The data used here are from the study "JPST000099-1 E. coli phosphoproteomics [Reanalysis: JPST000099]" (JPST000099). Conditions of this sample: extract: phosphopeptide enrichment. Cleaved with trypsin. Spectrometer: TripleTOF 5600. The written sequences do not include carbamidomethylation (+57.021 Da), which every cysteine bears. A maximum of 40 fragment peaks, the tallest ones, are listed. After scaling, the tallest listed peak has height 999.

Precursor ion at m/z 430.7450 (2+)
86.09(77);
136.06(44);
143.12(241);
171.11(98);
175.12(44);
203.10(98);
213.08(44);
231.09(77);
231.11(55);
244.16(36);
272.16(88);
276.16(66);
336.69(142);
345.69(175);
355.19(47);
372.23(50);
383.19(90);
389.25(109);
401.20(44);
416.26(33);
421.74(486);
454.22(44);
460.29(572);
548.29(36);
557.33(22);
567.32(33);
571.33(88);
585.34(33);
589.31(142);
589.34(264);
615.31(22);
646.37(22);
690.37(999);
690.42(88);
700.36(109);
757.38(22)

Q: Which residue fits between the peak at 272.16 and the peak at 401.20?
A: The observed gap, 129.04, agrees with the residue mass of glutamate (E), 129.04.

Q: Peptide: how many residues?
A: It contains 8 residues.

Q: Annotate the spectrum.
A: y1 +R = 175.12 | y2 +T = 276.16 | y3 +L = 389.25 | y4 +A = 460.29 | y5 +E = 589.34 | y6 +T = 690.37 | y6++ = 345.69 | b2 +GL = 171.11 | b3 +T = 272.16 | b4 +E = 401.20 | y3-NH3 = 372.23 | y5-H2O = 571.33 | y6-H2O++ = 336.69 | b4-H2O = 383.19 | b5-H2O = 454.22 | b6-H2O = 567.32 | a2 = 143.12 | a3 = 244.16 | parent-H2O++ = 421.74

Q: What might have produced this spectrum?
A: GLTEALTR
Estimated probability: 99%